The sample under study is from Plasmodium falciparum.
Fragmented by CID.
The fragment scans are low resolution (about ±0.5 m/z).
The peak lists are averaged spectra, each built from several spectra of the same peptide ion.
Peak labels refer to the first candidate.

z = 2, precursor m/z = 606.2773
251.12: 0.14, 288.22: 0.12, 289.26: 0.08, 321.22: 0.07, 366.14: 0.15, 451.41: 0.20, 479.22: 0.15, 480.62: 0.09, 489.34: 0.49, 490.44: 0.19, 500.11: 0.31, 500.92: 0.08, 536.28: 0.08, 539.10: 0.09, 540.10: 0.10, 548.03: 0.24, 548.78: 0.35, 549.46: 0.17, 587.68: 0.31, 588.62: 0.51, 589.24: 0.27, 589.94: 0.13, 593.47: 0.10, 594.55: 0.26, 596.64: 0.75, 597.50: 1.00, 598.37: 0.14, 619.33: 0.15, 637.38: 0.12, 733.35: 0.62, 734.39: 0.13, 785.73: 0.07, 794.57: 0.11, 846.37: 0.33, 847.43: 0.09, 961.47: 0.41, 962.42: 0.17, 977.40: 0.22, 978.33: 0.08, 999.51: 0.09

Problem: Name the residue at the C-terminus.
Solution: The residue is arginine (R).

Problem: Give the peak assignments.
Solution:
precursor-H2O^2	597.50
y_6	733.35
y_8^2	489.34
y_7	846.37
y_8	977.40
y_5	619.33
b_3	366.14
b_4	479.22
y_6 isotope	734.39
y_7 isotope	847.43
y_8 isotope	978.33

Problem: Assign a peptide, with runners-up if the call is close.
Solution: {"SFMINDNTNR": "near certain"}

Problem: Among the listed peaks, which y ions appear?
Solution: y5, y6, y7 and y8.

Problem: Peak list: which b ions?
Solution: b3 and b4.

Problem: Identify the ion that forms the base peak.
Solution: The peak at m/z 597.50 is assigned to precursor-H2O^2, which represents the whole peptide after loss of water.